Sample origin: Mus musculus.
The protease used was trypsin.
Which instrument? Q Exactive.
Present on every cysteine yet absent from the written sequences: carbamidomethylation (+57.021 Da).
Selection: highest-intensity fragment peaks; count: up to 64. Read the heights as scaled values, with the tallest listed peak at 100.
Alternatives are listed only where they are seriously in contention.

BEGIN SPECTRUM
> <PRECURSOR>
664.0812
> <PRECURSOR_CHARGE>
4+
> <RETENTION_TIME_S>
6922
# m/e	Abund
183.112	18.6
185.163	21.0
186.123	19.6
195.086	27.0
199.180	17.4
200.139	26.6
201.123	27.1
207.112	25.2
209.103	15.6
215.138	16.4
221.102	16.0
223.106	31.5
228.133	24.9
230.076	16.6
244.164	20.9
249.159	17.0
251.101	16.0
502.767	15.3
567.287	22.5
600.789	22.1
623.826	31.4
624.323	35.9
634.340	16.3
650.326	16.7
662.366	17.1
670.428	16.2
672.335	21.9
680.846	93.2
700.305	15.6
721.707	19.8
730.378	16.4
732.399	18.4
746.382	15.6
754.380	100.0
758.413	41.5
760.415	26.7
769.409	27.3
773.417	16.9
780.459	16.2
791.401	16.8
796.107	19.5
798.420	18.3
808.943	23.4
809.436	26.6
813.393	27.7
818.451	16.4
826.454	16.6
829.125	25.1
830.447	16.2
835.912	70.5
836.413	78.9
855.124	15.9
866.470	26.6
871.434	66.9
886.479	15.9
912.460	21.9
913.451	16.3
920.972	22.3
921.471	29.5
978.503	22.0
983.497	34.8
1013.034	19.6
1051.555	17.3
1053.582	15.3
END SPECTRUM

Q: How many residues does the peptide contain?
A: Residue count: 21.

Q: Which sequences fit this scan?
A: NDYVHALVAYFNIEFTRCHKR
Reliability: 99%

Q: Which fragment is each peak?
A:
230.076: b2+
502.767: y7++
567.287: y8++
623.826: y9++
624.323: y9++ 13C
672.335: y10-NH3++
680.846: y10++
700.305: b6+
754.380: y11++
813.393: b7+
835.912: y12++
836.413: y12++ 13C
871.434: y13++
912.460: b8+
920.972: y14++
921.471: y14++ 13C
983.497: b9+
1013.034: y16++